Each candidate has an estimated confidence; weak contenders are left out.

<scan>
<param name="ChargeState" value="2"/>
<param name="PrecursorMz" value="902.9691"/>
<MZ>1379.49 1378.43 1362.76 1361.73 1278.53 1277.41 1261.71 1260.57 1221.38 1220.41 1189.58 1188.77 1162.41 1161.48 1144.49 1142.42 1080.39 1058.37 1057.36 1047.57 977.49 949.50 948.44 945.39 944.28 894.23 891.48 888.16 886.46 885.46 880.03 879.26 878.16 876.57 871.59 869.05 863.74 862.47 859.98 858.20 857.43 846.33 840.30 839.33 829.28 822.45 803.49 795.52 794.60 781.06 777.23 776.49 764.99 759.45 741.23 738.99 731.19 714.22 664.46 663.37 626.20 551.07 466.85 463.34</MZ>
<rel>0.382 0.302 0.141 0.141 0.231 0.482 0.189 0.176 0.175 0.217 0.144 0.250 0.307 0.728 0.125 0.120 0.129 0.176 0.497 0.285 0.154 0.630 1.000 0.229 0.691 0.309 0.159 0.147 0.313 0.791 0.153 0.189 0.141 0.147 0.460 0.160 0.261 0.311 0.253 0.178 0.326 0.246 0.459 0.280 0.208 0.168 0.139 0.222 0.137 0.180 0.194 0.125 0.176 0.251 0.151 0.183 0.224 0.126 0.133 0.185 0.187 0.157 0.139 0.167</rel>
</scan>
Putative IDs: {"LSQDTVNVGDLTVTSQK": 0.99}
Calculated mass: 1803.9214 Da
Bond coverage: 10 of 16
Cleavage: one end was not made by the enzyme
Peak labels: 463.34 = y4, 626.20 = b6-H2O, 663.37 = y6, 738.99 = y14++, 741.23 = b7-NH3, 759.45 = y7-NH3, 776.49 = y7, 839.33 = b8-H2O, 857.43 = b8, 891.48 = y8, 894.23 = prec-H2O++, 948.44 = y9, 949.50 = y9 isotope, 1047.57 = y10, 1142.42 = b11, 1161.48 = y11, 1162.41 = y11 isotope, 1260.57 = y12, 1361.73 = y13, 1362.76 = y13 isotope

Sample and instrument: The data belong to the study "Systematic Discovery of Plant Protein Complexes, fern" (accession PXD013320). Origin (species): Ceratopteris richardii. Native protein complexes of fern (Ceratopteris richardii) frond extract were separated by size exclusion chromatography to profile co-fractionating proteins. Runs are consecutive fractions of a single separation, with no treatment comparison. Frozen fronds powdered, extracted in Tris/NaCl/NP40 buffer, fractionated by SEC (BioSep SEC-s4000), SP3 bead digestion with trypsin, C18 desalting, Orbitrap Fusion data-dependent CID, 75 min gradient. Conditions of this sample: run type: fraction series; material: frond extract; extract: native extract, size exclusion chromatography. The proteins had been digested by trypsin. Data were collected on Orbitrap Fusion. Expect fragment mass errors of up to 0.5 m/z.